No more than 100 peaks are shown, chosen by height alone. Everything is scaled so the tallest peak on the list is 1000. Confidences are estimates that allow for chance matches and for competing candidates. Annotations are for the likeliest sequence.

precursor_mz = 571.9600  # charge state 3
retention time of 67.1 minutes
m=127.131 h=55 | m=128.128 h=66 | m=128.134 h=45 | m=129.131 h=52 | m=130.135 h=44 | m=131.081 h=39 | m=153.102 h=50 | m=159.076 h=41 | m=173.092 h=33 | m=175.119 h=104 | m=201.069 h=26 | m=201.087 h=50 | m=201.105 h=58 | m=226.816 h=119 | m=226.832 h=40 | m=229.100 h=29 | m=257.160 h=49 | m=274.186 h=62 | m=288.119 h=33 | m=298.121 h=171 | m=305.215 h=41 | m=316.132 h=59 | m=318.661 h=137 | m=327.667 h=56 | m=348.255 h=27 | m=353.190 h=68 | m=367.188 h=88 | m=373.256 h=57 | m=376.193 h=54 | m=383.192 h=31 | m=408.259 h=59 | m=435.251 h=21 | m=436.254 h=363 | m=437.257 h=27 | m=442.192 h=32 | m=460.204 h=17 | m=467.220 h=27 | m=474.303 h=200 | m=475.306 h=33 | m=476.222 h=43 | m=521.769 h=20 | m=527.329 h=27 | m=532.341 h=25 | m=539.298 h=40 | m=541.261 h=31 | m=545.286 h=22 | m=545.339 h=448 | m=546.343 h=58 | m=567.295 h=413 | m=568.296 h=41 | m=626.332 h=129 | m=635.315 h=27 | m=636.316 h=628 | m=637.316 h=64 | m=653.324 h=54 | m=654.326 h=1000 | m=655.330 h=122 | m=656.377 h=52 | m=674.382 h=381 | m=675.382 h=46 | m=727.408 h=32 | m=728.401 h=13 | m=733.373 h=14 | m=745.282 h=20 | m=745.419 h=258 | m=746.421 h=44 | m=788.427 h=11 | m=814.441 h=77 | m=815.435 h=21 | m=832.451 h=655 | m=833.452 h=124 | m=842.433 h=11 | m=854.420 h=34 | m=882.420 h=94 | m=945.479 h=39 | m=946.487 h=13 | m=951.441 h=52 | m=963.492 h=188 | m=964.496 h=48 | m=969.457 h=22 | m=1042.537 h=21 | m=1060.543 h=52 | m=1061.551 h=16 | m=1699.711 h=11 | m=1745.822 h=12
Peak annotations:
175.119,y1 +R
274.186,y2 +V
373.256,y3 +V
474.303,y4 +T
545.339,y5 +A
674.382,y6 +E
745.419,y7 +A
832.451,y8 +S
963.492,y9 +M
1060.543,y10 +P
436.254,b1 +(+304.21)-M
567.295,b2 +M
654.326,b3 +S
882.420,b5 +PM
969.457,b6 +S
257.160,y2-NH3
527.329,y5-H2O
656.377,y6-H2O
727.408,y7-H2O
814.441,y8-H2O
945.479,y9-H2O
1042.537,y10-H2O
521.769,y10-H2O 2+
636.316,b3-H2O
733.373,b4-H2O
951.441,b6-H2O
408.259,a1
539.298,a2
626.332,a3
854.420,a5
131.081,SA-CO internal
159.076,SA internal
173.092,AT internal
201.087,AE internal
201.105,PM-CO internal
229.100,PM internal
288.119,SAE internal
298.121,MSP-H2O internal
316.132,MSP internal
305.215,cleaved tag
127.131,reporter
128.128,reporter
128.134,reporter
129.131,reporter
130.135,reporter
437.257,b1 M+1
475.306,y4 M+1
546.343,y5 M+1
568.296,b2 M+1
637.316,b3-H2O M+1
655.330,b3 M+1
675.382,y6 M+1
746.421,y7 M+1
833.452,y8 M+1
946.487,y9-H2O M+1
964.496,y9 M+1
1061.551,y10 M+1
Possible identities:
1) (+304.21)-MMSPMSAEATVVR | high
PTMs: a TMTpro tag on the N-terminus; Source protein: Lon protease (lon, Q6MH16); Measured neutral mass: 1712.858 Da

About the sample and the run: Species sampled: Bdellovibrio bacteriovorus HD100. Sample conditions: strain: HD100 and K-12 MG1655; material: cell pellet; genotype: wild type; medium: Ca/HEPES buffer. Peptides were generated by digestion with trypsin. Instrument = Orbitrap Fusion Lumos.